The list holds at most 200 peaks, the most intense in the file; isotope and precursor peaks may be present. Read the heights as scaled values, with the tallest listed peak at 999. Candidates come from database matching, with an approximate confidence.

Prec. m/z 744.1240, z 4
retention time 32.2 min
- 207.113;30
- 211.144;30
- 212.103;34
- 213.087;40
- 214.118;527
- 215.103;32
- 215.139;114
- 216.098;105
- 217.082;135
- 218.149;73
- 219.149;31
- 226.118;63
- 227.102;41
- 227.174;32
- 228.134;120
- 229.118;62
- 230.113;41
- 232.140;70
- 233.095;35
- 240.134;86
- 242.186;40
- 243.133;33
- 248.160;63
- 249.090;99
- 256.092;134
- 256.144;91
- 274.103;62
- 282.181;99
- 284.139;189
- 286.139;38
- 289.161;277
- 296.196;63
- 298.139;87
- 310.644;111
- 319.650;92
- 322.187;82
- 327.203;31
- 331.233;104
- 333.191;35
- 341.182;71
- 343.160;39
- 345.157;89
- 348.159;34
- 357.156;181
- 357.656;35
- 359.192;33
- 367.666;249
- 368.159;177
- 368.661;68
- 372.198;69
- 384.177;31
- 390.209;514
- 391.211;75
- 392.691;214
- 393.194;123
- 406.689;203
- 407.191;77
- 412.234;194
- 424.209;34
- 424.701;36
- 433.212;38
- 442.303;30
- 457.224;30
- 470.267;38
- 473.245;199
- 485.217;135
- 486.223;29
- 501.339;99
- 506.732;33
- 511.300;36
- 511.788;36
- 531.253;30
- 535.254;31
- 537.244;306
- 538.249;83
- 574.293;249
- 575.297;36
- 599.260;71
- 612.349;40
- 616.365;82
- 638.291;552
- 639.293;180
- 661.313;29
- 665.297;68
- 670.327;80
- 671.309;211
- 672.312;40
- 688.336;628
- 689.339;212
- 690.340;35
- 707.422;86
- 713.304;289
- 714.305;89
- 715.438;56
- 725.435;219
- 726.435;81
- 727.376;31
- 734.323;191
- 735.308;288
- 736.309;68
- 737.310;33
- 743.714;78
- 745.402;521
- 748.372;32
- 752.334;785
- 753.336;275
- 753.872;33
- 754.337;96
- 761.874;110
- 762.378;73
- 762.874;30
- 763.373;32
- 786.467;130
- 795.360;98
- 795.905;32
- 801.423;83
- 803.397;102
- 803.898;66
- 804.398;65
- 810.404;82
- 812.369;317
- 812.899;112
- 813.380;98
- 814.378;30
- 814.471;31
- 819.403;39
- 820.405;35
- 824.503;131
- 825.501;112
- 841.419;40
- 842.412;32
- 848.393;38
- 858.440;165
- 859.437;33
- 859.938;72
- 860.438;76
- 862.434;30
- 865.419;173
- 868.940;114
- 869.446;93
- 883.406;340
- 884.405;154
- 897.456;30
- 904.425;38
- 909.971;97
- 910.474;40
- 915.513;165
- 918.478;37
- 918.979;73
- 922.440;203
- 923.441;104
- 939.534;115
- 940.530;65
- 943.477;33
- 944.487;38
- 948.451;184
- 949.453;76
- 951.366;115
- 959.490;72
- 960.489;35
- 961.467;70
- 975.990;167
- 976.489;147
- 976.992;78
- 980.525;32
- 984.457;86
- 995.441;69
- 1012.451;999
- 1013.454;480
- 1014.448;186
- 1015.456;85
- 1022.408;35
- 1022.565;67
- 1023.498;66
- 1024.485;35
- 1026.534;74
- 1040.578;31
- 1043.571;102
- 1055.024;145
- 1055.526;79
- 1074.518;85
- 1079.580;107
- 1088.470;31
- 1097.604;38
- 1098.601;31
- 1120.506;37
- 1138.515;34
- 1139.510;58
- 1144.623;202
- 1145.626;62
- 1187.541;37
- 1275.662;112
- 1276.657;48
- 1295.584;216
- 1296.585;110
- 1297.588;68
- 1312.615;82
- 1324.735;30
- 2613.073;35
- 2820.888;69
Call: M[+15.9949]TVHNNVAEPWKVTLVDTGLNTM[+15.9949]TGGR
Chance of being right: 99%
Close rivals: none found
Mods: oxidation on M1 and oxidation on M23
Formula: C126H205N37O42S2
Precursor error: +6.2 ppm
Cleavages seen: 21 of 26
Protein match: Glucose-1-phosphate cytidylyltransferase (rfbF, C7G9D9)
Position in protein: 84-110
Taxon: Roseburia intestinalis
Precursor neutral mass: 2972.467 Da
Order not shown by the fragments: M1-T2, P10-W11, K12-V13, T14-L15, G26-R27
Annotation: 214.12 [int NV], 215.10 [int VD], 215.14 [int TL], 216.10 [int NT], 217.08 [int DT], 227.10 [int EP], 228.13 [int LN], 232.14 [y2], 249.09 [b2], 256.09 [int DTG-H2O], 256.14 [int PW-CO], 274.10 [int DTG], 284.14 [int PW], 289.16 [y3], 298.14 [int AEP], 310.64 [y6-H2O^2], 319.65 [y6^2], 348.16 [b3], 357.16 [b6^2], 357.66 [b6^2 13C], 367.67 [y7-H2O^2], 368.16 [y7-NH3^2], 368.66 [y7-NH3^2 13C], 372.20 [y4-H2O], 390.21 [y4], 391.21 [y4 13C], 406.69 [b7^2], 407.19 [b7^2 13C], 412.23 [int PWK], 424.21 [y8-H2O^2], 424.70 [y8-NH3^2], 433.21 [y8^2], 442.30 [int KVTL], 457.22 [a4], 473.25 [y5-CH4SO], 485.22 [b4], 486.22 [b4 13C], 506.73 [b9^2], 511.30 [int PWKV], 537.24 [y5], 538.25 [y5 13C], 574.29 [y6-CH4SO], 575.30 [y6-CH4SO 13C], 599.26 [b5], 612.35 [int PWKVT], 638.29 [y6], 639.29 [y6 13C], 688.34 [y7-CH4SO], 689.34 [y7-CH4SO 13C], 690.34 [y7-CH4SO 13C2], 713.30 [b6], 714.31 [b6 13C], 725.44 [int PWKVTL], 726.44 [int PWKVTL 13C], 734.32 [y7-H2O], 735.31 [y7-NH3], 736.31 [y7-NH3 13C], 737.31 [y7-NH3 13C2], 748.37 [b7-CH4SO], 752.33 [y7], 753.34 [y7 13C], 754.34 [y7 13C2], 761.87 [b13^2], 762.38 [b13^2 13C], 762.87 [b13^2 13C2], 763.37 [b13^2 13C3], 801.42 [y8-CH4SO], 803.40 [b14-H2O^2], 803.90 [b14-H2O^2 13C], 804.40 [b14-H2O^2 13C2], 812.37 [b7], 848.39 [y8-NH3], 858.44 [y9-CH4SO], 859.44 [y9-CH4SO 13C], 859.94 [b15-H2O^2], 860.44 [b15-H2O^2 13C], 865.42 [y8], 868.94 [b15^2], 869.45 [b15^2 13C], 883.41 [b8], 884.41 [b8 13C], 904.43 [y9-H2O], 909.97 [b16-NH3^2], 910.47 [b16-NH3^2 13C], 918.48 [b16^2], 918.98 [b16^2 13C], 922.44 [y9], 923.44 [y9 13C], 948.45 [b9-CH4SO], 949.45 [b9-CH4SO 13C], 959.49 [y10-CH4SO], 960.49 [y10-CH4SO 13C], 975.99 [b17^2], 976.49 [b17^2 13C], 976.99 [b17^2 13C2], 984.46 [a9], 1012.45 [b9], 1013.45 [b9 13C], 1014.45 [b9 13C2], 1015.46 [b9 13C3], 1055.02 [b19^2], 1055.53 [b19^2 13C], 1074.52 [y11-CH4SO], 1120.51 [y11-H2O], 1138.52 [y11], 1295.58 [b11], 1296.59 [b11 13C], 1297.59 [b11 13C2]

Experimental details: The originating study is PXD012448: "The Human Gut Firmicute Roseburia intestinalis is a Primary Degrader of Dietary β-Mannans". The origin of the sample is Roseburia intestinalis L1-82. Recorded for this sample: strain: L1-82; genome: PRJNA30005; medium: YCFA with 0.5% glucose; time: mid-exponential phase. The proteins had been digested by trypsin. Acquisition details: instrument Q Exactive, fragmentation HCD.